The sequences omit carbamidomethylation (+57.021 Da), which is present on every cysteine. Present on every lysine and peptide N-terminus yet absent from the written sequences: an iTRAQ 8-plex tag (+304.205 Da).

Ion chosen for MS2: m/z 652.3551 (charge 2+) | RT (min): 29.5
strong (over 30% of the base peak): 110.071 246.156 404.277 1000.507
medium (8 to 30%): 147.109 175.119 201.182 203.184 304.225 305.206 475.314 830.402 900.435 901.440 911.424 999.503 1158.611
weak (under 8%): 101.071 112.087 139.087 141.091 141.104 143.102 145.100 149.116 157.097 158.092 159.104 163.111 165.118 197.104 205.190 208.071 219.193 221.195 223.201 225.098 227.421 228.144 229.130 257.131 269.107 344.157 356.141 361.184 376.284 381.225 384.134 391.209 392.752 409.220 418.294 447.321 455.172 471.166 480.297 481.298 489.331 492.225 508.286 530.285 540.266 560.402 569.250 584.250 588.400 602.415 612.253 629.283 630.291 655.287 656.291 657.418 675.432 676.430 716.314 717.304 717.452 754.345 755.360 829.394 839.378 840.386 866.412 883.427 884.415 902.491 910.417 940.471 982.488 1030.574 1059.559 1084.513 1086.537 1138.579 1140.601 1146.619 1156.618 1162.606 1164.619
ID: VALSHMDAR (99%)
Chemical formula: C48[13C]7H94N17[15N]O16S | Theoretical neutral mass: 1302.7021 Da | Backbone bonds with an ion: 8 of 8 | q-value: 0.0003 | Residues the ladder does not order: none
Interpreted peaks: 110.07 [immonium H], 112.09 [immonium R-NH3], 158.09 [y1-NH3], 175.12 [y1], 197.10 [int. SH-CO], 225.10 [int. SH], 228.14 [y2-H2O], 229.13 [y2-NH3], 246.16 [y2], 269.11 [int. HM], 344.16 [y3-NH3], 356.14 [int. SHM], 361.18 [y3], 376.28 [a1], 384.13 [int. HMD], 404.28 [b1], 409.22 [int. ALSH], 447.32 [a2], 455.17 [int. HMDA], 471.17 [int. SHMD], 475.31 [b2], 492.23 [y4], 560.40 [a3], 588.40 [b3], 612.25 [y5-NH3], 629.28 [y5], 657.42 [b4-H2O], 675.43 [b4], 716.31 [y6], 829.39 [y7], 900.44 [y8]

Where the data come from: The biological material was derived from Capra hircus. Recorded for this sample: strain: Anhui white goat; material: ovary; itraq mix: prepubertal and pubertal ovaries. Digestion enzyme: trypsin. MS/MS acquired on Q Exactive HF.